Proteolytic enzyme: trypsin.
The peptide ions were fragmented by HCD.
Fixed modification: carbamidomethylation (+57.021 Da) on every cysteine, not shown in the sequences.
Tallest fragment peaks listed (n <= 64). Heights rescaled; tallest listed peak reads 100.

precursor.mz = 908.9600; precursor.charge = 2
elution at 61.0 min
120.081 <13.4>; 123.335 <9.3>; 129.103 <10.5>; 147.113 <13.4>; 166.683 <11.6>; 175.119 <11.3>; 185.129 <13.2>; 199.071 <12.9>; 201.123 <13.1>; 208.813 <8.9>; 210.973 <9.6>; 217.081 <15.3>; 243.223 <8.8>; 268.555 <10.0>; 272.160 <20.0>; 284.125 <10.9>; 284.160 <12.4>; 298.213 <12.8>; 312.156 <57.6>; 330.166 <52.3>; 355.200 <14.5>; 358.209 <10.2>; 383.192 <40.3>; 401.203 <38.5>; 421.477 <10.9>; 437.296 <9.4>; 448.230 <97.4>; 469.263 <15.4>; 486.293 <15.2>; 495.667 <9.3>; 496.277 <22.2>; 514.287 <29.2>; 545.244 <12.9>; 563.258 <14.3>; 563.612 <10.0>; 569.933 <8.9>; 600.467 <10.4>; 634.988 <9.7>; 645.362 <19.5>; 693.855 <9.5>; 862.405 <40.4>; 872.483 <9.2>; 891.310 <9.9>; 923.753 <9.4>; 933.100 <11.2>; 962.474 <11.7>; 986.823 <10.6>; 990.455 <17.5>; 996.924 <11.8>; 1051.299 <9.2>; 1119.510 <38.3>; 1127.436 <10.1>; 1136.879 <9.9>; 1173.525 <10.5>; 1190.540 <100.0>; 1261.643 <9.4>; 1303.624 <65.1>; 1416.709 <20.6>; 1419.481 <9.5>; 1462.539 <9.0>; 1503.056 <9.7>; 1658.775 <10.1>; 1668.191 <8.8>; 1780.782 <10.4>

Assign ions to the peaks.
175.119 [y1], 185.129 [int LA], 199.071 [b2-H2O], 201.123 [int SL], 217.081 [b2], 272.160 [int SLA], 298.213 [int LAL], 312.156 [b3-H2O], 330.166 [b3], 383.192 [b4-H2O], 401.203 [b4], 448.230 [y3], 486.293 [a5], 496.277 [b5-H2O], 514.287 [b5], 545.244 [y4-H2O], 563.258 [y4], 862.405 [y7], 990.455 [y8], 1119.510 [y9], 1173.525 [y10-NH3], 1190.540 [y10], 1303.624 [y11], 1416.709 [y12]

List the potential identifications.
#1 ESLALIAEQGLEN(+0.98)SWR | 99%

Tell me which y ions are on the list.
y1, y3, y4, y7, y8, y9, y10, y11 and y12.